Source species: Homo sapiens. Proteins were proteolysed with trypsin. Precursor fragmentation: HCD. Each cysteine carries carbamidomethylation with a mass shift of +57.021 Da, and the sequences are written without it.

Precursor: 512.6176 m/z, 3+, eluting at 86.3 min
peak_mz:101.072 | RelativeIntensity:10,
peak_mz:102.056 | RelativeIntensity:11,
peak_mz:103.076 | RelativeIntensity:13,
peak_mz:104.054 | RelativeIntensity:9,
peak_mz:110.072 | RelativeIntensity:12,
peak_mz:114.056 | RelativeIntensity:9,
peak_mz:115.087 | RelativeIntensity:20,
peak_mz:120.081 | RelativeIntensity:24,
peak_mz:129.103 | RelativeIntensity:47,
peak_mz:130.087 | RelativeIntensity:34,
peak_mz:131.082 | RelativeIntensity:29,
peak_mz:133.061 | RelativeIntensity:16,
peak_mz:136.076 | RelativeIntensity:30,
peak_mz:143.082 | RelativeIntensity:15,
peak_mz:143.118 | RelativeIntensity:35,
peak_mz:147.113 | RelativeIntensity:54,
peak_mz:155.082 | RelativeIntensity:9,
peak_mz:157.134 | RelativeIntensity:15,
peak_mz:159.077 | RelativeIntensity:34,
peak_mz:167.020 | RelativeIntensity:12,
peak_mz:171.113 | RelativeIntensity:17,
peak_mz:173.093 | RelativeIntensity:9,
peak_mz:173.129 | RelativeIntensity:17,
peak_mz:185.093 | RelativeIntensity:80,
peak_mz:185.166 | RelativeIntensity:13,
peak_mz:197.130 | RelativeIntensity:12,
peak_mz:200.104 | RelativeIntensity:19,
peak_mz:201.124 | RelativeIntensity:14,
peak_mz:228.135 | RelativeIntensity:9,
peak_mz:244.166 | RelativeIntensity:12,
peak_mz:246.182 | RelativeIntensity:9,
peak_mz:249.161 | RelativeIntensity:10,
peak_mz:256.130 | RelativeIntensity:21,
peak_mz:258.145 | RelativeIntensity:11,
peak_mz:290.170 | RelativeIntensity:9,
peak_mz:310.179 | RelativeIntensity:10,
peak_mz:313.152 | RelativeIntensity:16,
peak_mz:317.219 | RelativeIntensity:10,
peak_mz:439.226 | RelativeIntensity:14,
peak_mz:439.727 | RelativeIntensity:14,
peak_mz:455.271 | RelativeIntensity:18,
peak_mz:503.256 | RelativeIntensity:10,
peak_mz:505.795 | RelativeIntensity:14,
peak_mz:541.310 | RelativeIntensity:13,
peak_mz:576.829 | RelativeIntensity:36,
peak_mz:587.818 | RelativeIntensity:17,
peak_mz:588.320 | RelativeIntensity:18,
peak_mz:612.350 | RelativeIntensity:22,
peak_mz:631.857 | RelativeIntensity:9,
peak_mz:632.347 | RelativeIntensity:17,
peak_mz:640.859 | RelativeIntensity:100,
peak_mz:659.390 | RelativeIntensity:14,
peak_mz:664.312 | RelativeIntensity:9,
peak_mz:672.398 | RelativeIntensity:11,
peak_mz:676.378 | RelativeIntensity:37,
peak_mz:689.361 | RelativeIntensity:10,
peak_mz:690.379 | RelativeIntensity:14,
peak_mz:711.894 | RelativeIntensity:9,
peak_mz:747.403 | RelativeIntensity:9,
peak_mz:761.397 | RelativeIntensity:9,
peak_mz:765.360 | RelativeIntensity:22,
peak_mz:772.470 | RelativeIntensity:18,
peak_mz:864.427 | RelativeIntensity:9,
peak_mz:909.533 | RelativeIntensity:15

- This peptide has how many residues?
  A total of 16 residues.

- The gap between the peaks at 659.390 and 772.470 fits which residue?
  Measured gap 113.080 versus residue mass 113.084: a match to leucine or isoleucine (L/I).

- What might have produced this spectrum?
  (+42.01)-AAAGAAATHLEVARGK
Reliability: 99%

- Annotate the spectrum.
  y1 at 147.113, y6 at 659.390, y7 at 772.470, y8 at 909.533, y8^2 at 455.271, y9^2 at 505.795, y10^2 at 541.310, y11^2 at 576.829, y12^2 at 612.350, y13^2 at 640.859, y14^2 at 676.378, y15^2 at 711.894, b1 at 114.056, b2 at 185.093, b3 at 256.130, b4 at 313.152, b10^2 at 439.226, y1-H2O at 129.103, y1-NH3 at 130.087, y13-H2O^2 at 631.857, y13-NH3^2 at 632.347, a3 at 228.135, int. AA-CO at 115.087, int. AA at 143.082, int. VA-CO at 143.118, int. AT-H2O at 155.082, int. VA at 171.113, int. AT at 173.093, int. AAG at 200.104, Imm-E at 102.056, Imm-H at 110.072, b10^2 13C at 439.727

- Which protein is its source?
  GPI-anchor transamidase component PIGS (PIGS, Q96S52), residues 2 to 17.

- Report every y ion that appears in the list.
  y1, y6, y7, y8, y9, y10, y11, y12, y13, y14 and y15.